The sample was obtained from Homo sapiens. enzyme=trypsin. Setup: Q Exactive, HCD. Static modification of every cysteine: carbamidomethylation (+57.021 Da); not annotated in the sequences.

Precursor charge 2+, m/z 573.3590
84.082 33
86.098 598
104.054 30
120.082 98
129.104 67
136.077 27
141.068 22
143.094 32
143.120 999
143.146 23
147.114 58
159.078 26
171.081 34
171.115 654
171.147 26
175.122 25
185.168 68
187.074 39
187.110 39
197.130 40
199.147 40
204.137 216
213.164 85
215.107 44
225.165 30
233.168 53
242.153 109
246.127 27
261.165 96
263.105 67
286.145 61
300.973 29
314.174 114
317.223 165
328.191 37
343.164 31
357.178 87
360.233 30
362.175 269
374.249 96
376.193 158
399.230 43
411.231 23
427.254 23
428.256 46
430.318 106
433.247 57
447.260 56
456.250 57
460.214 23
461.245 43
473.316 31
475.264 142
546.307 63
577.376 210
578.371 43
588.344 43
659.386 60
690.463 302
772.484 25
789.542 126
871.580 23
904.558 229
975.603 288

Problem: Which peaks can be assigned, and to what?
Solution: 147.11 is y1 +K | 204.14 is y2 +G | 317.22 is y3 +I | 690.46 is y6 +FLL | 789.54 is y7 +V | 904.56 is y8 +D | 242.15 is b3 +ALG | 357.18 is b4 +D | 456.25 is b5 +V | 129.10 is y1-H2O | 187.11 is y2-NH3 | 428.26 is a5 | 286.15 is int LGD | 360.23 is int VFL | 362.18 is int DVF | 374.25 is int FLL | 473.32 is int VFLL | 475.26 is int DVFL | 84.08 is Imm-K-NH3 | 86.10 is Imm-L/I | 120.08 is Imm-F

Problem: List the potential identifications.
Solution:
1) ALGDVFLLIGK: 95%

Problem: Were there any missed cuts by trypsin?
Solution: None present.

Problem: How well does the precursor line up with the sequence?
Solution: The calculated m/z equals 573.3501; accordingly, the error equals +15.6 ppm.

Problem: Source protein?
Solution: Endoplasmic reticulum membrane-associated RNA degradation protein (ERMARD, Q5T6L9), residues 136 to 146.